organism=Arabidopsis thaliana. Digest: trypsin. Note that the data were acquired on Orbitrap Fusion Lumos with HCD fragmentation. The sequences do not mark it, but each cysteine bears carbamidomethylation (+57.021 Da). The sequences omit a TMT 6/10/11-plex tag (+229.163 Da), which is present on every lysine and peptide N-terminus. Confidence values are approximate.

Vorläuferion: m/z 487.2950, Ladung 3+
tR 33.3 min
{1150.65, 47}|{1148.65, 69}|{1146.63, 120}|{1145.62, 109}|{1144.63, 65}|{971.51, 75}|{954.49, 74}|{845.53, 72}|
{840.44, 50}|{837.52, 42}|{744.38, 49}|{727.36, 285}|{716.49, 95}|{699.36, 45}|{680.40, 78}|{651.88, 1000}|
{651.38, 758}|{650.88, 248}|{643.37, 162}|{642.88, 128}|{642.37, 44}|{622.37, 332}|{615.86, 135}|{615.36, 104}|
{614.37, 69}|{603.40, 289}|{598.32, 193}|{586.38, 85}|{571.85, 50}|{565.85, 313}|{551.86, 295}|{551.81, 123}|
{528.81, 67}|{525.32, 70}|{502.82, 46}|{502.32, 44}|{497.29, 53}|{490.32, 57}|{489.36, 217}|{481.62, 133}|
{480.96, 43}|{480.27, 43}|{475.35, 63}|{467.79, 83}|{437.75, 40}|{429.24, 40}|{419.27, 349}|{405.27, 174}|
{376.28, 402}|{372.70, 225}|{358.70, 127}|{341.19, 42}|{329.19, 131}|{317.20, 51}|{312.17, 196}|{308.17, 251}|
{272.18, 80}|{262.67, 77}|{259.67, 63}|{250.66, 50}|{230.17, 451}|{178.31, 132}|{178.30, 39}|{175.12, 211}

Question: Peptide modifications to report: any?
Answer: Nope.

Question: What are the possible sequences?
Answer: NRDEINLK
Confidence in the match: near certain

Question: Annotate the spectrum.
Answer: {"376.28": "y1", "489.36": "y2", "603.40": "y3", "716.49": "y4", "845.53": "y5", "250.66": "b2++", "308.17": "b3++", "744.38": "b4", "372.70": "b4++", "429.24": "b5++", "971.51": "b6", "586.38": "y3-NH3", "598.32": "b3-NH3", "727.36": "b4-NH3", "840.44": "b5-NH3", "954.49": "b6-NH3", "481.62": "parent-NH3+++", "230.17": "cleaved tag"}
Probable second peptide in the scan: SYKPPVPGR/3 at m/z 486.97, with y1 175.12, y3 329.19, b2 480.27, y5 525.32, y6 622.37, b3 837.52